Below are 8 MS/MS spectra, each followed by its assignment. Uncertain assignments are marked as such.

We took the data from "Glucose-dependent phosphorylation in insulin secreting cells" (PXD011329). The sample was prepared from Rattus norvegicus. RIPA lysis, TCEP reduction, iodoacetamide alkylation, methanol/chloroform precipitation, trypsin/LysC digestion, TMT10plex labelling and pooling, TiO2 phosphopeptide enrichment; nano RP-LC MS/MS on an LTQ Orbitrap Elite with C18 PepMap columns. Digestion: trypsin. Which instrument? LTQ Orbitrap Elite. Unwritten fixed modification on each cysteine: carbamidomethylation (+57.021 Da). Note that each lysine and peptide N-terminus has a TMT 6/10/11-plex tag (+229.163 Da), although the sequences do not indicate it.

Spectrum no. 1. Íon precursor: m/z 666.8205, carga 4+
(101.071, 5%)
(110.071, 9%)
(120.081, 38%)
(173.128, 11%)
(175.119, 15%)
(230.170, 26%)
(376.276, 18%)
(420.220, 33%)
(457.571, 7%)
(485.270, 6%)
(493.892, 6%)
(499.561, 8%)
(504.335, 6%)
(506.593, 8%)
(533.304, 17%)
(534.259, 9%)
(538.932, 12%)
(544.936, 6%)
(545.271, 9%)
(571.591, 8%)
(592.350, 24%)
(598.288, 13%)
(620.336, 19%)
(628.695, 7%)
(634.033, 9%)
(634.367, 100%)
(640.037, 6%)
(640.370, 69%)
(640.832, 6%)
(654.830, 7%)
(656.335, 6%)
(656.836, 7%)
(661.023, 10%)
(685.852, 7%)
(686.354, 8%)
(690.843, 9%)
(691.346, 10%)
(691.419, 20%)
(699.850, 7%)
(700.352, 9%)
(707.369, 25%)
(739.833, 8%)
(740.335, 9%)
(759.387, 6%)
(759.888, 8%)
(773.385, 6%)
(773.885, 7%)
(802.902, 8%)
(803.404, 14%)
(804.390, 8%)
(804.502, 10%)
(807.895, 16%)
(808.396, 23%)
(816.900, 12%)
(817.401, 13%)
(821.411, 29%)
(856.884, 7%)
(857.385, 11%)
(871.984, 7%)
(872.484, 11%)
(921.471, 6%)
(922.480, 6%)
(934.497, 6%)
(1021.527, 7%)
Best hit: RGVS(ph)GDREENSFSLNSSISSAR, 85%; else RGVSGDREENS(ph)FSLNSSISSAR, 5%
The doubt is over which residue is modified.
Elemental formula: C102[13C]4H176N34[15N]O43P
Mass error: +1.0 ppm
Matched intensity: 41%
Peaks accounted for (first sequence): 120.081 is immonium F, 175.119 is y1, 230.170 is whole tag, 420.220 is y4, 499.561 is b11+++, 533.304 is y5, 620.336 is y6, 656.335 is b10-H3PO4++, 656.836 is b10-H3PO4++ M+1, 691.346 is b4-H2O, 699.850 is b11-H3PO4++, 700.352 is b11-H3PO4++ M+1, 707.369 is y7, 739.833 is b11-H2O++, 740.335 is b11-H2O++ M+1, 773.385 is b12-H3PO4++, 773.885 is b12-H3PO4++ M+1, 803.404 is y8-H2O, 804.390 is y8-NH3, 816.900 is b13-H3PO4++, 817.401 is b13-H3PO4++ M+1, 821.411 is y8, 856.884 is b13-H2O++, 857.385 is b13-H2O++ M+1, 934.497 is y9, 1021.527 is y10

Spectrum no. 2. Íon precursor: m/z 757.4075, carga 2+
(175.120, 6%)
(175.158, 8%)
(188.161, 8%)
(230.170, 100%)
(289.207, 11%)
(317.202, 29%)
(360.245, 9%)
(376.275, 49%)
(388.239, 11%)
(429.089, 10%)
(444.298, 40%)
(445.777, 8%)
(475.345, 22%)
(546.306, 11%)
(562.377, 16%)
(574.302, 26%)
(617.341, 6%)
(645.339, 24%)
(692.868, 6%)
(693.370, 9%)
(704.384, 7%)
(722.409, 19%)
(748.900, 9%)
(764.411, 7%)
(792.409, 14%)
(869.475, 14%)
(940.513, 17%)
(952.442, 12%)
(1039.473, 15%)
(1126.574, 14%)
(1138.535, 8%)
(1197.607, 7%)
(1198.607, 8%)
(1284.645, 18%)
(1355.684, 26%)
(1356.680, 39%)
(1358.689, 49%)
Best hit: SAGEAFCSVK, 99%
Elemental formula: C60[13C]8H110N14[15N]2O20S
Mass error: -0.5 ppm
Matched intensity: 66%
Peaks accounted for: 230.170 is whole tag, 289.207 is a1, 317.202 is b1, 360.245 is a2, 376.275 is y1, 388.239 is b2, 475.345 is y2, 546.306 is a4, 562.377 is y3, 574.302 is b4, 617.341 is a5, 645.339 is b5, 722.409 is y4, 748.900 is p-NH3++, 764.411 is a6, 792.409 is b6, 869.475 is y5, 940.513 is y6, 952.442 is b7, 1039.473 is b8, 1126.574 is y8, 1138.535 is b9, 1197.607 is y9, 1198.607 is y9 M+1

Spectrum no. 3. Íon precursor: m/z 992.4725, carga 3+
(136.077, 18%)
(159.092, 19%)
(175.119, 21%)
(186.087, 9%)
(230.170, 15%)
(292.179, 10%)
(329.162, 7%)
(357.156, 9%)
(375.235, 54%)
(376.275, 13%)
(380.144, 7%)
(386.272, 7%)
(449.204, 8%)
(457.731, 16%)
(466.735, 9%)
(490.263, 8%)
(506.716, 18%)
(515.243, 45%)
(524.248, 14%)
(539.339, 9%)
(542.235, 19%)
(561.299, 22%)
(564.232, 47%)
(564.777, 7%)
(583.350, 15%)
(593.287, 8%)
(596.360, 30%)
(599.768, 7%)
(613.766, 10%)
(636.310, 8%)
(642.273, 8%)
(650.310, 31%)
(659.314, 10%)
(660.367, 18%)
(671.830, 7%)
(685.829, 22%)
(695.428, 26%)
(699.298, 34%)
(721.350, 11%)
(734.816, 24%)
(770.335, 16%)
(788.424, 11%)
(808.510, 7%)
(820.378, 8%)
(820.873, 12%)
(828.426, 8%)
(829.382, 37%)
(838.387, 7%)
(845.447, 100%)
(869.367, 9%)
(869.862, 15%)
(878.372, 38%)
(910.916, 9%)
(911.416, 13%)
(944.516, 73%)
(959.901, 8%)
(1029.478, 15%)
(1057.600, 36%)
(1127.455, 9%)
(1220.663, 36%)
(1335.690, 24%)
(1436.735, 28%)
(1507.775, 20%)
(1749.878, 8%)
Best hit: RQS(ph)SEDDVGNAATDYLVGQVADSLR, 95%
Elemental formula: C117[13C]4H197N35[15N]O49P
Mass error: +2.8 ppm
Matched intensity: 82%
Peaks accounted for: 136.077 is immonium Y, 175.119 is y1, 186.087 is int(NA), 230.170 is whole tag, 292.179 is b3-H3PO4++, 375.235 is y3, 380.144 is int(TDY), 386.272 is b1, 449.204 is b5++, 457.731 is b6-H3PO4++, 490.263 is y4, 506.716 is b6++, 515.243 is b7-H3PO4++, 561.299 is y5, 564.232 is b7++, 564.777 is b8-H3PO4++, 583.350 is b3-H3PO4, 593.287 is b9-H3PO4++, 613.766 is b8++, 642.273 is b9++, 650.310 is b10-H3PO4++, 660.367 is y6, 685.829 is b11-H3PO4++, 699.298 is b10++, 721.350 is b12-H3PO4++, 734.816 is b11++, 770.335 is b12++, 788.424 is y7, 828.426 is y8-NH3, 829.382 is b14-H3PO4++, 845.447 is y8, 869.367 is b14-H2O++, 869.862 is b14-NH3++, 878.372 is b14++, 910.916 is b15-H3PO4++, 911.416 is b15-H3PO4++ M+1, 944.516 is y9, 959.901 is b15++, 1029.478 is b7-H3PO4, 1057.600 is y10, 1127.455 is b7, 1220.663 is y11, 1335.690 is y12, 1436.735 is y13, 1507.775 is y14, 1749.878 is y17

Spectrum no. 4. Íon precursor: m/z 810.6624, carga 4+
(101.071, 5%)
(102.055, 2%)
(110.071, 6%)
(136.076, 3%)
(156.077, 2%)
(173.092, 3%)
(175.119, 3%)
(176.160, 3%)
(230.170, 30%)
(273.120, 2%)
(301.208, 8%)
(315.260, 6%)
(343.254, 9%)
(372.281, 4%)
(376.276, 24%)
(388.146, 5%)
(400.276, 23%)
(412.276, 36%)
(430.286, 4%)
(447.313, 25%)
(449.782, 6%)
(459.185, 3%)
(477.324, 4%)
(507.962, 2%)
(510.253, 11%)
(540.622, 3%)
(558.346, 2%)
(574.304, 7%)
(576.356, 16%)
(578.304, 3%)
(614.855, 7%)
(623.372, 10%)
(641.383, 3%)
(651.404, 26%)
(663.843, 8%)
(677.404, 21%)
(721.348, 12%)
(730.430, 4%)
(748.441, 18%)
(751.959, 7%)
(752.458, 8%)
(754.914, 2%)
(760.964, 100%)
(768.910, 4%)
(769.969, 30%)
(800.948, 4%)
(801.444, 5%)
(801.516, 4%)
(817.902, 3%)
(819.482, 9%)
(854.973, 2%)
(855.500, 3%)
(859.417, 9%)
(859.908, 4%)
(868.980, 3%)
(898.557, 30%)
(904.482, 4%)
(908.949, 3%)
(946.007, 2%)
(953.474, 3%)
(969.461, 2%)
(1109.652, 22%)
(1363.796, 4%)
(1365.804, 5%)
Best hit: AVPAT(ph)PPRTGS(ph)PLTVATGNDQAATEAK, 85%; else AVPAT(ph)PPRT(ph)GSPLTVATGNDQAATEAK, 5%
The doubt is over which residue is modified.
Elemental formula: C127[13C]8H227N35[15N]2O50P2
Mass error: +5.0 ppm
Matched intensity: 42%
Peaks accounted for (first sequence): 101.071 is immonium Q, 102.055 is immonium E, 230.170 is whole tag, 273.120 is int(TGN), 301.208 is b1, 372.281 is a2, 376.276 is y1, 388.146 is int(TGND), 400.276 is b2, 430.286 is y2-NH3, 447.313 is y2, 558.346 is y3-H2O, 576.356 is y3, 651.404 is b5-H3PO4, 663.843 is b11-H3PO4++, 677.404 is y4, 730.430 is y5-H2O, 748.441 is y5, 768.910 is b13-H3PO4++, 817.902 is b13++, 819.482 is y6, 859.417 is b14-H2O++, 859.908 is b14-NH3++, 904.482 is b16-H3PO4++, 908.949 is b15-H2O++, 953.474 is b16++

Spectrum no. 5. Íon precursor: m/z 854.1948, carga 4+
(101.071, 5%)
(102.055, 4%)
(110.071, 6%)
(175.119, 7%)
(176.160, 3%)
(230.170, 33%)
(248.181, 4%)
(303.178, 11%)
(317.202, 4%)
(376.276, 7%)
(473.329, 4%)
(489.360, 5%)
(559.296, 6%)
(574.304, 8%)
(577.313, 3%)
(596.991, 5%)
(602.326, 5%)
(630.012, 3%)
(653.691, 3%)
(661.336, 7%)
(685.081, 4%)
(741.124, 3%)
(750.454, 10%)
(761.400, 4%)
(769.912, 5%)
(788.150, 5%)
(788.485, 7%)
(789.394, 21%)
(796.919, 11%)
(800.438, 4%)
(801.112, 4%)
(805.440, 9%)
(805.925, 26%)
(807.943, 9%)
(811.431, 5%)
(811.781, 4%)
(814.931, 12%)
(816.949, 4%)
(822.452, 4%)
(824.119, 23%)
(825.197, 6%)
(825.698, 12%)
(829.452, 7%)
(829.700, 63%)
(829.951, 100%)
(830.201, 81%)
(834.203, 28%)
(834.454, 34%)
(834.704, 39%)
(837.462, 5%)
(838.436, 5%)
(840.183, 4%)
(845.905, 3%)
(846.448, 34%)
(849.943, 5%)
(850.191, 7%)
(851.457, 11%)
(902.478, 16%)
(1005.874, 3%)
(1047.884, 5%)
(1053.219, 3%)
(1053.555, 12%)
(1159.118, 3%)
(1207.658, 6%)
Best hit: SQESQLPEESKPASSKS(ph)PFGLEAGR, 70%; else SQESQLPEESKPAS(ph)SKSPFGLEAGR, 15%; else SQESQLPEESKPASS(ph)KSPFGLEAGR, 10%
The doubt is over which residue is modified.
Peaks accounted for (first sequence): 101.071 is immonium Q, 102.055 is immonium E, 175.119 is y1, 230.170 is whole tag, 303.178 is y3, 317.202 is b1, 574.304 is b3, 602.326 is y6, 661.336 is b4, 761.400 is a5, 789.394 is b5, 800.438 is int(PEESK), 801.112 is b16+++, 807.943 is y14-H3PO4++, 829.700 is p-H3PO4++++, 829.951 is p-H3PO4++++ M+1, 830.201 is p-H3PO4++++ M+2, 846.448 is y8, 849.943 is p-NH3++++, 850.191 is p-NH3++++ M+1, 851.457 is b11++, 902.478 is b6, 1207.658 is y19-H3PO4++

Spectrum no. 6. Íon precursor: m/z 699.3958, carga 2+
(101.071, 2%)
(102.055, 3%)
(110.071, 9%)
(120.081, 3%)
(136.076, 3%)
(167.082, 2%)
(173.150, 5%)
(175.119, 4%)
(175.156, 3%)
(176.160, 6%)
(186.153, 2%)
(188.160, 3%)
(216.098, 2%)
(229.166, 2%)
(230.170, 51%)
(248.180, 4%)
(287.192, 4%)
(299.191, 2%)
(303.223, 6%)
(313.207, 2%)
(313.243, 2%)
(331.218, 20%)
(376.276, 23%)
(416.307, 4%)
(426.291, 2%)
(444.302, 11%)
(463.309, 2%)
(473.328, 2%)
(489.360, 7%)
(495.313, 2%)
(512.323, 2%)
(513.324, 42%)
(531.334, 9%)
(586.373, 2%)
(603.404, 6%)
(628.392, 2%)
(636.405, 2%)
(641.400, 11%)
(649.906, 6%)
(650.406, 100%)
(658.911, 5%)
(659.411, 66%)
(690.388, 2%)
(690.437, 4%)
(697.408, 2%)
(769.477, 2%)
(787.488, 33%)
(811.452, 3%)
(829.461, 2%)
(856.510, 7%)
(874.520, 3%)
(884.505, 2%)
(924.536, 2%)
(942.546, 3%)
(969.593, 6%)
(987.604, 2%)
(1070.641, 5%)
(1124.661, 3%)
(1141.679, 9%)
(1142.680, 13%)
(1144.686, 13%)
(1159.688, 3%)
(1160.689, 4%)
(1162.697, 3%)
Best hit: TLS(ph)PSNLK, 99%
Elemental formula: C53[13C]8H107N12[15N]2O20P
Mass error: +2.7 ppm
Matched intensity: 59%
Peaks accounted for: 230.170 is whole tag, 303.223 is a1, 331.218 is b1, 376.276 is y1, 416.307 is a2, 426.291 is b2-H2O, 444.302 is b2, 489.360 is y2, 513.324 is b3-H3PO4, 586.373 is y3-NH3, 603.404 is y3, 650.406 is p-H3PO4++, 690.388 is p-H2O++, 690.437 is y4, 697.408 is b5-H3PO4, 769.477 is y5-H2O, 787.488 is y5, 811.452 is b6-H3PO4, 856.510 is y6-H3PO4, 924.536 is b7-H3PO4, 969.593 is y7-H3PO4

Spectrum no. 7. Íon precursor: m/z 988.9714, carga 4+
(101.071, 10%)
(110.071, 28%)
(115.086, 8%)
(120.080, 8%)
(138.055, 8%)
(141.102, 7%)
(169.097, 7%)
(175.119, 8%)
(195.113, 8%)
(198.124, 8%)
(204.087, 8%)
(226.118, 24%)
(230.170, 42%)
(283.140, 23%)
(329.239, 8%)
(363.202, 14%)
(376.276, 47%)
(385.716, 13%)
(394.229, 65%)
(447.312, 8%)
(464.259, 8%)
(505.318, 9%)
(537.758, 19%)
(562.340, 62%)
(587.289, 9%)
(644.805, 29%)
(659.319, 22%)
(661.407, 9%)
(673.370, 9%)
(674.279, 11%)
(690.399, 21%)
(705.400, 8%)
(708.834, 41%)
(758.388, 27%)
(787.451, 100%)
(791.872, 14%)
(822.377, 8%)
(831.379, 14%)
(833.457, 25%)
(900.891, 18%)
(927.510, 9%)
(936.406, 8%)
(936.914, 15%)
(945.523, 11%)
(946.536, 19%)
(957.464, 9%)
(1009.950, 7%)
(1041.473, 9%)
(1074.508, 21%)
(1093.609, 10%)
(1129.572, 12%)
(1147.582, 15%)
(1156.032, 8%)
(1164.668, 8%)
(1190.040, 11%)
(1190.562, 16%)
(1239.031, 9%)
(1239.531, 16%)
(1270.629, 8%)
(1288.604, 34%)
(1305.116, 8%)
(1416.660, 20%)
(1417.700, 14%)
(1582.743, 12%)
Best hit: REESPMDVDQPS(ph)PSAQDTQSIVVSDGTPQGEK, 85%
Elemental formula: C155[13C]8H265N42[15N]2O65PS
Mass error: +2.9 ppm
Matched intensity: 63%
Peaks accounted for: 101.071 is immonium Q, 198.124 is int(QP-CO), 226.118 is int(QP), 230.170 is whole tag, 283.140 is int(PQG), 376.276 is y1, 385.716 is y5-NH3++, 394.229 is y5++, 464.259 is y7-H2O++, 505.318 is y2, 537.758 is b7++, 562.340 is y3, 587.289 is b8++, 644.805 is b9++, 690.399 is y4, 708.834 is b10++, 787.451 is y5, 791.872 is b12-H3PO4++, 927.510 is y7-H2O, 945.523 is y7, 1074.508 is b7, 1129.572 is y9-H2O, 1147.582 is y9, 1239.031 is b20-H2O++, 1239.531 is b20-NH3++, 1288.604 is b9, 1305.116 is b22-H3PO4++, 1416.660 is b10, 1582.743 is b12-H3PO4

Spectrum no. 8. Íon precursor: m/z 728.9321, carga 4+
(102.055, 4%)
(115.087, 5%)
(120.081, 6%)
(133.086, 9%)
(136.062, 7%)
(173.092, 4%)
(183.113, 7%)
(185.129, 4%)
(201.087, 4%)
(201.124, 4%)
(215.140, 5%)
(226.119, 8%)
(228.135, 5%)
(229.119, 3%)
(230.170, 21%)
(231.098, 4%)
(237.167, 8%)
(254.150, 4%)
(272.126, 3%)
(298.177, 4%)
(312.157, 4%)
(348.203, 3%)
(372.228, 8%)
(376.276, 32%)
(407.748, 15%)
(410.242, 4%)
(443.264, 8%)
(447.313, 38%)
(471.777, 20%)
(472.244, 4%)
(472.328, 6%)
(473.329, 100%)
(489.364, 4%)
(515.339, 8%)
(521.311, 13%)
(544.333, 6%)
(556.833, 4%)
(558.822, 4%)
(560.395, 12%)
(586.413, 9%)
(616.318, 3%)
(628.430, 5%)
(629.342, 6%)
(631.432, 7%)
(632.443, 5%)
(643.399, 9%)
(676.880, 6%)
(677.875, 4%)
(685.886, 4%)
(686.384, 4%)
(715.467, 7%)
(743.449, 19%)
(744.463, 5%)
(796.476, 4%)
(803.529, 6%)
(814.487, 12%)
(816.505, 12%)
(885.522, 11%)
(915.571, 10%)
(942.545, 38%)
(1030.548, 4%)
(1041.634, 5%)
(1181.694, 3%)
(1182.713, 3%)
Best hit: TALLDAAGVASLLTTAEAVVTEIPK, 99%
Elemental formula: C125[13C]8H228N28[15N]2O41
Mass error: +3.6 ppm
Matched intensity: 54%
Peaks accounted for: 102.055 is immonium E, 173.092 is int(TA), 183.113 is int(SL-H2O), 185.129 is int(AL), 201.087 is int(AE), 201.124 is int(SL), 215.140 is int(LT), 228.135 is int(AGV), 229.119 is int(LD), 230.170 is whole tag, 231.098 is int(TE), 237.167 is y2++, 272.126 is int(AEA), 376.276 is y1, 473.329 is y2, 515.339 is b3, 586.413 is y3, 743.449 is b5, 796.476 is b6-H2O, 814.487 is b6, 816.505 is y5, 885.522 is b7, 915.571 is y6, 942.545 is b8